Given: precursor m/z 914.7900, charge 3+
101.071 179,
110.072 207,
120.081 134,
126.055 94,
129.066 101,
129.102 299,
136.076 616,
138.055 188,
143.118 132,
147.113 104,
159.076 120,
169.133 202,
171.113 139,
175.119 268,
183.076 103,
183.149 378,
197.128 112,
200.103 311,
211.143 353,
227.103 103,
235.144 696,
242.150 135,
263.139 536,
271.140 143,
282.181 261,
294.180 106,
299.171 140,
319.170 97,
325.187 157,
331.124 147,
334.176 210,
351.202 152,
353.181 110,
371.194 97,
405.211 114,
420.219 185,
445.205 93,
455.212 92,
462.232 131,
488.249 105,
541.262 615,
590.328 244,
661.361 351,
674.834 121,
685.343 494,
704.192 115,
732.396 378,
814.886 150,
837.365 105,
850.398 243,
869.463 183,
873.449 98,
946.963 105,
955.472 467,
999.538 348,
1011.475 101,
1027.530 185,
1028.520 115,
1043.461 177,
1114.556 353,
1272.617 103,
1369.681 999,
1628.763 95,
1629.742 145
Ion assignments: 101.071 imm Q, 110.072 imm H, 129.066 int(AG), 136.076 imm Y, 143.118 int(VA-CO), 159.076 int(AS), 171.113 int(VA), 175.119 y1, 183.149 int(PL-CO), 200.103 int(AQ), 211.143 int(PL), 227.103 int(EP), 235.144 a2, 242.150 int(AGL), 263.139 b2, 271.140 int(AQA), 282.181 int(PLA), 299.171 int(VAQ), 319.170 y3, 331.124 int(ASGD), 334.176 b3, 371.194 int(AGLE), 420.219 y4, 445.205 b4-NH3, 462.232 b4, 541.262 int(PLASGD), 590.328 y6, 661.361 y7, 685.343 y15²⁺, 732.396 y8, 814.886 y18²⁺, 850.398 y19²⁺, 869.463 y9, 946.963 y21-NH3²⁺, 955.472 y21²⁺, 1011.475 y22-NH3²⁺, 1027.530 y11, 1114.556 y12, 1272.617 y14, 1369.681 y15, 1628.763 y18
Leading candidate: YVAQAGLEPLASGDPSASASHAAGITGSR with an M+1 precursor 90%
Modified residues: none
Formula: C116H185N35O42
Calculated mass: 2740.3416 Da
Explained intensity: 77%
Bond coverage: 17 of 28
Protein match: Ubiquitin carboxyl-terminal hydrolase 19 (USP19, O94966)
Residues: 47-75
Protein's organism: Homo sapiens
Neutral mass: 2741.348 Da (M+1 peak)
Residues the ladder does not order: Y1-V2, A5-E8, P9-L10, S12-D14, S16-A17, A19-S20, G24-I25, G27-S28

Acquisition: The sample is from Homo sapiens. Recorded for this sample: material: peripheral blood mononuclear cells; treatment: inflammatory stimulation plus dexamethasone; extract: cytoplasmic proteins. The peptides result from digestion with trypsin. These are HCD spectra.